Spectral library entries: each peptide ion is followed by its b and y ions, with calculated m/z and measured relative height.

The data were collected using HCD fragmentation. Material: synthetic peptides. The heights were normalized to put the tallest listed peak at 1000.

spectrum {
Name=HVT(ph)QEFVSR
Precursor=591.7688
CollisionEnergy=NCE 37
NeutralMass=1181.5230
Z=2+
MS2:
175.12, int 210 = y1
237.13, int 1000 = b2
262.15, int 70 = y2
361.22, int 50 = y3
383.20, int 80 = y6++
508.29, int 220 = y4
637.33, int 130 = y5
675.25, int 50 = b5
765.39, int 420 = y6
}

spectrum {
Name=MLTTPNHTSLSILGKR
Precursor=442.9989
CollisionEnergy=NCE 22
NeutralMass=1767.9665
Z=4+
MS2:
237.16, int 20 = y4++
245.13, int 330 = b2
337.22, int 30 = y6++
346.18, int 20 = b3
360.24, int 120 = y3
441.59, int 620 = y12+++
473.32, int 100 = y4
475.27, int 270 = y13+++
487.80, int 50 = y9++
508.95, int 1000 = y14+++
546.65, int 490 = y15+++
556.33, int 80 = y10++
661.88, int 920 = y12++
673.44, int 50 = y6
712.40, int 160 = y13++
762.93, int 50 = y14++
}

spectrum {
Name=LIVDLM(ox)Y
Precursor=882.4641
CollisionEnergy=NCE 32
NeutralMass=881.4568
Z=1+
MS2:
182.08, int 70 = y1
227.18, int 850 = b2
326.24, int 110 = b3
329.12, int 1000 = y2
441.27, int 930 = b4
442.20, int 270 = y3
554.35, int 140 = b5
557.23, int 50 = y4
656.30, int 60 = y5
701.39, int 40 = b6
}

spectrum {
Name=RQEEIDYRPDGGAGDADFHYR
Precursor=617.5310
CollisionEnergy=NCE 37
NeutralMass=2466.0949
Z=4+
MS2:
175.12, int 230 = y1
238.12, int 410 = y3++
285.17, int 20 = b2
311.66, int 370 = y4++
338.18, int 530 = y2
369.17, int 110 = y5++
404.69, int 170 = y6++
414.21, int 70 = b3
462.20, int 30 = y7++
475.24, int 610 = y3
490.71, int 50 = y8++
526.23, int 40 = y9++
543.25, int 160 = b4
545.77, int 100 = b8++
566.25, int 110 = y15+++
583.25, int 20 = y11++
622.31, int 480 = y4
651.81, int 350 = b10++
656.34, int 40 = b5
680.32, int 70 = b11++
708.83, int 370 = b12++
737.34, int 370 = y5
744.35, int 110 = b13++
771.36, int 1000 = b6
772.86, int 150 = b14++
808.37, int 180 = y6
830.37, int 630 = b15++
848.88, int 10 = y15++
865.89, int 40 = b16++
906.39, int 30 = y16++
923.40, int 450 = y7
934.43, int 30 = b7
980.42, int 80 = y8
996.94, int 20 = b18++
1051.46, int 20 = y9
1165.50, int 20 = y11
}

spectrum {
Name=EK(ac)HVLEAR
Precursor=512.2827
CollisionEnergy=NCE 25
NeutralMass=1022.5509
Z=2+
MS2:
175.12, int 120 = y1
246.16, int 690 = y2
300.16, int 360 = b2
362.71, int 1000 = y6++
375.20, int 250 = y3
437.21, int 300 = b3
447.76, int 320 = y7++
488.28, int 680 = y4
536.28, int 180 = b4
587.35, int 580 = y5
649.37, int 110 = b5
724.41, int 1000 = y6
778.41, int 230 = b6
849.45, int 20 = b7
}

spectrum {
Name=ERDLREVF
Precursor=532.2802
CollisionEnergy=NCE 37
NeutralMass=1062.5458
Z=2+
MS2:
166.09, int 1000 = y1
286.15, int 143 = b2
335.69, int 571 = b5++
400.21, int 571 = b6++
401.18, int 714 = b3
449.74, int 571 = b7++
467.76, int 714 = y7++
514.26, int 286 = b4
663.38, int 714 = y5
778.41, int 571 = y6
}